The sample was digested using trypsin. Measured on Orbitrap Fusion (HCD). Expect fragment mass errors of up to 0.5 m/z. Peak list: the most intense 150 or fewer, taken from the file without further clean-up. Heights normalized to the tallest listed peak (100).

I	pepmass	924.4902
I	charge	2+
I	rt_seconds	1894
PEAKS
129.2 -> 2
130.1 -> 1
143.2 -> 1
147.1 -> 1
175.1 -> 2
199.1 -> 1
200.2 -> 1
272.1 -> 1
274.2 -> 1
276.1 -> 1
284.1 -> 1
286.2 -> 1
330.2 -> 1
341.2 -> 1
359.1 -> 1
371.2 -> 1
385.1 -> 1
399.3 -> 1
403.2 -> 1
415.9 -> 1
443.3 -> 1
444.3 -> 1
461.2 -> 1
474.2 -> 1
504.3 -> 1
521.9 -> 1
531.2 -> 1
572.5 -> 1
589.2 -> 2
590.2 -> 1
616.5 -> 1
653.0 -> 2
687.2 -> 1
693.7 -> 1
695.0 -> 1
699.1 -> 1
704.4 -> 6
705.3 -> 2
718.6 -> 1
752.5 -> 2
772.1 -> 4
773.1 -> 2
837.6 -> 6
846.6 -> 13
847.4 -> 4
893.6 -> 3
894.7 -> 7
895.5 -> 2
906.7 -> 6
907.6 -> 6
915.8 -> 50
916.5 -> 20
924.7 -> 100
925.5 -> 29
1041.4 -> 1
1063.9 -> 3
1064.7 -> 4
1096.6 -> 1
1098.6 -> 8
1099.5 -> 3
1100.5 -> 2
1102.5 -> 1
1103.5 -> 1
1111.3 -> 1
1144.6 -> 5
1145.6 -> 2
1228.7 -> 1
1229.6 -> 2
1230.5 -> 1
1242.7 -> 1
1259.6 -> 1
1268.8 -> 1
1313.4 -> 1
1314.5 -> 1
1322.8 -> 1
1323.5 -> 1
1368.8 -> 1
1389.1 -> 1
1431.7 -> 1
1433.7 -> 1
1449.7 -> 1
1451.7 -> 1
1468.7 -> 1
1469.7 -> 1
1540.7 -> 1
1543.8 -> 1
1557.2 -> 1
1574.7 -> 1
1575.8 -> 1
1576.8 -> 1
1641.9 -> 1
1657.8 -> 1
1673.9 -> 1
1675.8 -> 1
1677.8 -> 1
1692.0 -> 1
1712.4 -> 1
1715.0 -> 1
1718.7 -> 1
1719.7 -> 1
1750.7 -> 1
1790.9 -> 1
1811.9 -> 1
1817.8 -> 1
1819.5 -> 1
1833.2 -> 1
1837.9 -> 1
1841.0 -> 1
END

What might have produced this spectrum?
RFGVEDGSVAGLRTEVR (very high, 99%)

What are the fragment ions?
129.2 = a1 | 175.1 = y1 | 274.2 = y2 | 403.2 = y3 | 589.2 = b5 | 590.2 = b5 M+1 | 704.4 = b6 | 705.3 = b6 M+1 | 846.6 = y16(2+) | 915.8 = p-18(2+) | 1144.6 = y11 | 1145.6 = y11 M+1

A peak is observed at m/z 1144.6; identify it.
m/z 1144.6: y11, the last 11 residues (GSVAGLRTEVR), charge 1+.